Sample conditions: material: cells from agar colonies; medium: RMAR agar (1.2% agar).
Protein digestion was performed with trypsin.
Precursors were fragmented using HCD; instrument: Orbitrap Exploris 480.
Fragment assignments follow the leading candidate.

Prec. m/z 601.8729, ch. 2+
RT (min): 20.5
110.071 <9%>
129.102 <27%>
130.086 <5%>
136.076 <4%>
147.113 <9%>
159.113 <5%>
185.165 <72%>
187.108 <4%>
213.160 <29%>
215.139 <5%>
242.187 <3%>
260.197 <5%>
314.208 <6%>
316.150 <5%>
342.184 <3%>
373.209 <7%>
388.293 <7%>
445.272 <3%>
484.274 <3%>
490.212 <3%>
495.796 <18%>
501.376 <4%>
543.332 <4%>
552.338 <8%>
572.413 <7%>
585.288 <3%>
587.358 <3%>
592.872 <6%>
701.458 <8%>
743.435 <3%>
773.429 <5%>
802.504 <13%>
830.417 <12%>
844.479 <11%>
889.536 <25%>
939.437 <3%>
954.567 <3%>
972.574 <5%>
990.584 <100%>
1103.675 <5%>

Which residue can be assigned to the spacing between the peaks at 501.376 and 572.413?
Delta = 71.037; match: alanine (A) (residue mass 71.037).

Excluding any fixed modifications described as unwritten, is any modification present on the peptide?
No modification to report.

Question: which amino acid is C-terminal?
Lysine [K].

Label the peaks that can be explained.
y9 = 990.584; a2 = 185.165; b2 = 213.160; y1-H2O = 129.102; y8 = 889.536; y9 2+ = 495.796; y7 = 802.504; y1 = 147.113; y6 = 701.458; y10 2+ = 552.338; y3 = 388.293; y5 = 572.413; precursor-H2O 2+ = 592.872; b3 = 314.208; y2 = 260.197; y1-NH3 = 130.086; y9-H2O = 972.574; y10 = 1103.675; internal-IT = 215.139; y10-H2O 2+ = 543.332; y4 = 501.376; y8 2+ = 445.272; y2-H2O = 242.187; b5-H2O = 484.274

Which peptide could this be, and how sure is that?
VITSTEALKLK - 99%

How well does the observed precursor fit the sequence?
Calculation gives m/z 601.8714, hence an error of +2.5 ppm.

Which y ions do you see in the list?
y1, y2, y3, y4, y5, y6, y7, y8, y9 and y10.

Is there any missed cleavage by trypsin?
1, C-terminal to K9.